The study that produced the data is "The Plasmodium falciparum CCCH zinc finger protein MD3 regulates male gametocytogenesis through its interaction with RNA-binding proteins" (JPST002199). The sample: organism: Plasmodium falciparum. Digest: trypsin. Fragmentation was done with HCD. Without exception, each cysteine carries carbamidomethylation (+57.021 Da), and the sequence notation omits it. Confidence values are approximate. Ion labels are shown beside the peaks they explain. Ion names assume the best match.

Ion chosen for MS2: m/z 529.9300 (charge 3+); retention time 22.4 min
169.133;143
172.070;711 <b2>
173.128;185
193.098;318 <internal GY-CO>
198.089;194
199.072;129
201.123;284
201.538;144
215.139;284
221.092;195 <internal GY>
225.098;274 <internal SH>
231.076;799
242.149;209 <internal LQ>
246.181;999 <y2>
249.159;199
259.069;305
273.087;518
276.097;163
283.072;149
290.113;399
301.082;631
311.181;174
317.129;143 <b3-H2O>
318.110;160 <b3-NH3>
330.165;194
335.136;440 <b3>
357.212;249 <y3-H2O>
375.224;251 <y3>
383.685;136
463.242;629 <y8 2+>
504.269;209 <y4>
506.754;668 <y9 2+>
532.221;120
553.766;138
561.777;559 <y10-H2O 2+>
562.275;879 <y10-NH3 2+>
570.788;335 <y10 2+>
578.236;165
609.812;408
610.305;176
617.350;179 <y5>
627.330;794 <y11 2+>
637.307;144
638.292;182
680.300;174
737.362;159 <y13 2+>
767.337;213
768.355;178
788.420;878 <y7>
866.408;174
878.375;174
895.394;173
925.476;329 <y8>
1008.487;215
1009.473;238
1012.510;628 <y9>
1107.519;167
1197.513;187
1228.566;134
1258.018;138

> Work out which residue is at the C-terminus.
Lysine, i.e. K.

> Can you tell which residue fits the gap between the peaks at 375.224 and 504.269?
Between the peaks lies a gap of 129.045, matching glutamate (E), for which the residue mass is 129.043.

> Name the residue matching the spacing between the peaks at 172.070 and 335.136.
That is a gap of 163.066, so it matches tyrosine (Y) (residue mass 163.063).

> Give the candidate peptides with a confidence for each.
* NGYLQSHGNLEEVK (confidence 0.99)

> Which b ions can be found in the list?
b2 and b3.